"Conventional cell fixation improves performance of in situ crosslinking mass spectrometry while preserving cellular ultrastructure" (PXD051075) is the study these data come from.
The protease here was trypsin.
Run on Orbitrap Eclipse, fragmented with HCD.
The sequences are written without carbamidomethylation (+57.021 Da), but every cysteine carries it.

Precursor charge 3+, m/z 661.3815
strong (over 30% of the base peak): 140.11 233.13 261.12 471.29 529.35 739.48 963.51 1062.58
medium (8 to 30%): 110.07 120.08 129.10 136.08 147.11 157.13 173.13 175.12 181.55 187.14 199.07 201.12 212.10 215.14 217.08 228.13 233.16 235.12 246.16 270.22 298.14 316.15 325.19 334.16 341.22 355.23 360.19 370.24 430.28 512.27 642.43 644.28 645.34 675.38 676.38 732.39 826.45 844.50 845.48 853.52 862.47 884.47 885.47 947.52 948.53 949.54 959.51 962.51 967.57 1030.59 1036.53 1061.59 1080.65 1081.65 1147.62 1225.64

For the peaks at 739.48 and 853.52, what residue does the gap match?
For a gap of 114.04, the match is asparagine (N), with residue mass 114.04.

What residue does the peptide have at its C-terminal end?
The residue is arginine (R).

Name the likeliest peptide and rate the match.
ESVLTATSILNNPIVK[Propionyl]AR
Confidence: very likely

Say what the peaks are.
175.12 is y1, 199.07 is b2-18, 217.08 is b2, 246.16 is y2, 298.14 is b3-18, 316.15 is b3, 325.19 is int NPI, 341.22 is int ILN, 355.23 is int VK[Propionyl]A, 370.24 is y6^2+, 430.28 is y3, 512.27 is b5-18, 529.35 is y4, 642.43 is y5, 739.48 is y6, 853.52 is y7, 884.47 is b9-18, 885.47 is b9-18 isotope, 967.57 is y8, 1080.65 is y9, 1225.64 is b12-18

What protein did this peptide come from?
DBIRD complex subunit ZNF326 (ZNF326, Q5BKZ1, Homo sapiens), residues 444 to 461.